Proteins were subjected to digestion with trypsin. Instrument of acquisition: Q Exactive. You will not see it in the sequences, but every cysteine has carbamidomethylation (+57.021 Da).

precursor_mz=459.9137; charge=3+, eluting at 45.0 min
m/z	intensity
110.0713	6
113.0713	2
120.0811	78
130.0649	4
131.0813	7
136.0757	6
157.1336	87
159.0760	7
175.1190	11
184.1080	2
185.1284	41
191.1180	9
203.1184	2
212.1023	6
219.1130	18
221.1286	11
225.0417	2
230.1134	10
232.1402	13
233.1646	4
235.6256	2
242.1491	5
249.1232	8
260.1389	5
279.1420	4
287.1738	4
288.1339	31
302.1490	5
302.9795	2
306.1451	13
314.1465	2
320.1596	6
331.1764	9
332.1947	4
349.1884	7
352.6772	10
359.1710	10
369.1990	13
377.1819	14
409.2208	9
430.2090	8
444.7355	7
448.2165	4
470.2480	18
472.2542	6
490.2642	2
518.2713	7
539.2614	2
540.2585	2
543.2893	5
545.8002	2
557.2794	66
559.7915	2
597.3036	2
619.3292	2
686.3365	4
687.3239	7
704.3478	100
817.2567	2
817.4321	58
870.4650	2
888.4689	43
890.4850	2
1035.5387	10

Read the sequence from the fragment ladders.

The precursor appears at m/z 459.9137 with charge 3+; its neutral mass is 1376.719 Da.

In the y series, reading runs from the C-terminus and begins at water plus a proton (19.018):
y1 175.1190: +156.1012 = R
y2 232.1402: +57.0212 = G
y3 369.1990: +137.0588 = H
y4 470.2480: +101.0490 = T
y5 557.2794: +87.0314 = S
y6 704.3478: +147.0684 = F
y7 817.4321: +113.0843 = L/I
y8 888.4689: +71.0368 = A
y9 1035.5387: +147.0698 = F
Going from the last y ion to the whole peptide (MH+): 342.19 = a gap (could be R + W, in either order)

Take a proton (1.007) as the start and read the b series from the N-terminus:
b2 185.1284: +184.1211 = a gap (could be A + L/I, in either order)
b3 242.1491: +57.0207 = G
b5 490.2642: +248.1151 = a gap (could be F + T, in either order)

Given the precursor mass, the b ion at 242.1491 and the y ion at 1035.5387 break bonds that are 101.05 apart: T

The steps fix (184.1211 Da)GTFALFSTHGR, where a mass stands for residues that they leave open. Any L could be I.

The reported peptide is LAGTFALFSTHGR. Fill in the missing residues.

184.1211: LA, 184.121 by calculation
Its calculated mass is 1376.720 Da, and the precursor gives 1376.719.

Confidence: 0.99
Peak identities: 175.1190 y1+ +R, 232.1402 y2+ +G, 369.1990 y3+ +H, 470.2480 y4+ +T, 235.6256 y4++, 557.2794 y5+ +S, 279.1420 y5++, 704.3478 y6+ +F, 352.6772 y6++, 817.4321 y7+ +L, 409.2208 y7++, 888.4689 y8+ +A, 444.7355 y8++, 1035.5387 y9+ +F, 518.2713 y9++, 597.3036 y11++ +GT, 185.1284 b2+ +LA, 242.1491 b3+ +G, 490.2642 b5+ +TF, 686.3365 y6-H2O+, 687.3239 y6-NH3+, 870.4650 y8-H2O+, 559.7915 y10-H2O++, 472.2542 b5-H2O+, 543.2893 b6-H2O+, 890.4850 b9-H2O+, 157.1336 a2+, 131.0813 GT-CO internal, 159.0760 GT internal, 191.1180 FA-CO internal, 212.1023 AGT-H2O internal, 219.1130 FA internal, 221.1286 TF-CO internal, 230.1134 AGT internal, 249.1232 TF internal, 288.1339 GTF-H2O internal, 302.1490 TFA-H2O internal, 306.1451 GTF internal, 320.1596 TFA internal, 332.1947 FAL internal, 377.1819 AGTF internal, 110.0713 H immonium, 120.0811 F immonium